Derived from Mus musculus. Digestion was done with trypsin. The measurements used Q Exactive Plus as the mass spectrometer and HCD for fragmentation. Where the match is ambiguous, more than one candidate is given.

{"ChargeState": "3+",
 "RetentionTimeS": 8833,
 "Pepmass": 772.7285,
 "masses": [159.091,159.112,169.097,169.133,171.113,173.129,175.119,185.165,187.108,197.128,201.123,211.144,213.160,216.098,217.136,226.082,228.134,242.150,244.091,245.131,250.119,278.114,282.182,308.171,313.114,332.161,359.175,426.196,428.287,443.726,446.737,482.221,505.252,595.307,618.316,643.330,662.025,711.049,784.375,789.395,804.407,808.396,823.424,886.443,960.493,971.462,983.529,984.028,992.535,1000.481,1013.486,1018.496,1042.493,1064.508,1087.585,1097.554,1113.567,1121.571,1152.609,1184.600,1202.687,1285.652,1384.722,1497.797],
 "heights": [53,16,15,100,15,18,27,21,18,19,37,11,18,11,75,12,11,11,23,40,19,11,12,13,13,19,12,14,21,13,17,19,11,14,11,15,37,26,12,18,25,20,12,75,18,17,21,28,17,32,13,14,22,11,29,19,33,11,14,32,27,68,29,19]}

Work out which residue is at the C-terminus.
Lysine, i.e. K.

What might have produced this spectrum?
LMNESLMLVTALNPH(+57.02)IGYDK
Assignment confidence: 90%
Also possible: nothing close

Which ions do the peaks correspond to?
217.136,a2
245.131,b2
332.161,SLM internal
359.175,b3
443.726,y7++
482.221,y4
595.307,y5
643.330,y11++
789.395,y6
886.443,y7
1000.481,y8
1113.567,y9
1184.600,y10
1285.652,y11
1384.722,y12
1497.797,y13

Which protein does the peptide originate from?
Fumarate hydratase, mitochondrial (Fh, P97807), residues 445 to 464; number of other genes with the same peptide: 1.

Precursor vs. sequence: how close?
A theoretical m/z of 772.7291 puts the error at -0.7 ppm.